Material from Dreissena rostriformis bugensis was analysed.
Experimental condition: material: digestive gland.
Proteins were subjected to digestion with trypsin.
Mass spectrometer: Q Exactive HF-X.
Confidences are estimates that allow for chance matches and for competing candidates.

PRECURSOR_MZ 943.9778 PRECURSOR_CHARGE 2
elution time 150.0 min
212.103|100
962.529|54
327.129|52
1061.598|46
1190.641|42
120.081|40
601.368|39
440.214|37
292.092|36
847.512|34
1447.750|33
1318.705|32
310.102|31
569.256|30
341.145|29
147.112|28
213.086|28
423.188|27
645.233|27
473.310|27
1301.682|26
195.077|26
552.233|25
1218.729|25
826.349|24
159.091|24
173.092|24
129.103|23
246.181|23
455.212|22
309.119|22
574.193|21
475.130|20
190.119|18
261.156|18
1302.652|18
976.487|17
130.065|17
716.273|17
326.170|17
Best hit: NPDLEQEVDFVQNIVK
Estimated probability: 0.99
Molecular formula: C83H131N21O29
Cleavages seen: 12 of 15
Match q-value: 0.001
Source protein: Valine--tRNA ligase (DPMN_092184, A0A9D4R1F4)
Measured neutral mass: 1885.941 Da
Residues the ladder does not order: N1-P2, F10-V11, N13-I14
Peak labels: imm F 120.081, y1-H2O 129.103, y1 147.112, b2-NH3 195.077, b2 212.103, int(PD) 213.086, y2 246.181, b3-H2O 309.119, b3-NH3 310.102, int(PDL) 326.170, b3 327.129, b4-NH3 423.188, b4 440.214, int(PDLE) 455.212, y4 473.310, b5-NH3 552.233, b5 569.256, y5 601.368, b7 826.349, y7 847.512, y8 962.529, y9 1061.598, y10 1190.641, y11-NH3 1301.682, y11 1318.705, y12 1447.750